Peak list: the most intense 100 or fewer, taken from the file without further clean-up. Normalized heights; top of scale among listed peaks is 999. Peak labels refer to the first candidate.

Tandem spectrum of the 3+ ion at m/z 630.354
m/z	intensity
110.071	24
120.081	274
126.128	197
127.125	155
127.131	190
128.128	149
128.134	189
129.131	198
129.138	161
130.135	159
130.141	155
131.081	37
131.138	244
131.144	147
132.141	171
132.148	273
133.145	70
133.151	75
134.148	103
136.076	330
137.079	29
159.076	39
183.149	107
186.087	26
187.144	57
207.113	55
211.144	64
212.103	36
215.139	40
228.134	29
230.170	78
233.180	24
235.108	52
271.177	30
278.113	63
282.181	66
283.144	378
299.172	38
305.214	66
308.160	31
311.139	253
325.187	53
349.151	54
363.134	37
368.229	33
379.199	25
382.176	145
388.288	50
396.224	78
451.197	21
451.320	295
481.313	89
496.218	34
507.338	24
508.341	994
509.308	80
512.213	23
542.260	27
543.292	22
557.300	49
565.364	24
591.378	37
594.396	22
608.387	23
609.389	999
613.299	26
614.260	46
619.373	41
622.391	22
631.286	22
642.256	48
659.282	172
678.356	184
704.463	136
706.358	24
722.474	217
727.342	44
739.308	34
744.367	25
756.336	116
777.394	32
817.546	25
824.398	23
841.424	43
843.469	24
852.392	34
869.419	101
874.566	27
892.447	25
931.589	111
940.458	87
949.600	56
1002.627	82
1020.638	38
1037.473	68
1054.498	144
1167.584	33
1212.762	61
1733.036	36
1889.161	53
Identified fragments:
451.320  y(1)+
508.341  y(2)+
609.389  y(3)+
722.474  y(4)+
949.600  y(7)+
1020.638  y(8)+
311.139  b(2)+
382.176  b(3)+
659.282  b(5)+
756.336  b(6)+
869.419  b(7)+
940.458  b(8)+
1054.498  b(10)+
1167.584  b(11)+
591.378  y(3)-H2O+
704.463  y(4)-H2O+
817.546  y(5)-H2O+
874.566  y(6)-H2O+
931.589  y(7)-H2O+
1002.627  y(8)-H2O+
1212.762  y(10)-H2O+
642.256  b(5)-NH3+
739.308  b(6)-NH3+
852.392  b(7)-NH3+
1037.473  b(10)-NH3+
283.144  a(2)+
631.286  a(5)+
841.424  a(7)+
131.081  int. TG-CO
159.076  int. TG
183.149  int. PL-CO
186.087  int. AGG
187.144  int. LT-CO
207.113  int. YA-CO
211.144  int. PL
212.103  int. NP
215.139  int. LT
228.134  int. GGL
235.108  int. YA
278.113  int. YN
282.181  int. PLA
299.172  int. LAGG
325.187  int. NPL
349.151  int. AYN
396.224  int. NPLA
509.308  int. PLAGGL
512.213  int. YAYN
120.081  immonium F
136.076  immonium Y
305.214  intact tag
126.128  reporter
127.125  reporter
127.131  reporter
128.128  reporter
128.134  reporter
129.131  reporter
129.138  reporter
130.135  reporter
130.141  reporter
131.138  reporter
131.144  reporter
132.141  reporter
132.148  reporter
133.145  reporter
133.151  reporter
134.148  reporter
137.079  immonium Y isotope
Likeliest peptide: FYAYNPLAGGLLTGK[TMTpro], firm, 99%
Modified residues: a TMTpro tag on K15 | Calculated mass: 1888.0419 Da | Intensity explained: 88% | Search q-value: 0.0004 | Protein match: Aflatoxin B1 aldehyde reductase member 2 (Akr7a2, Q8CG45) | Species: Rattus norvegicus | Precursor neutral mass: 1888.040 Da

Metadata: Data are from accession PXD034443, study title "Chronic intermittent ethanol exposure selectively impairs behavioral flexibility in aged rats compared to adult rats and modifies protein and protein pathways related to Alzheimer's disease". The analysed material came from Rattus norvegicus. The sample: material: hippocampus; time: young adult (8 weeks old at start); tmt mix: ethanol gavage and water gavage rats; fraction: 18. The protease used was trypsin. The instrument used was Q Exactive HF.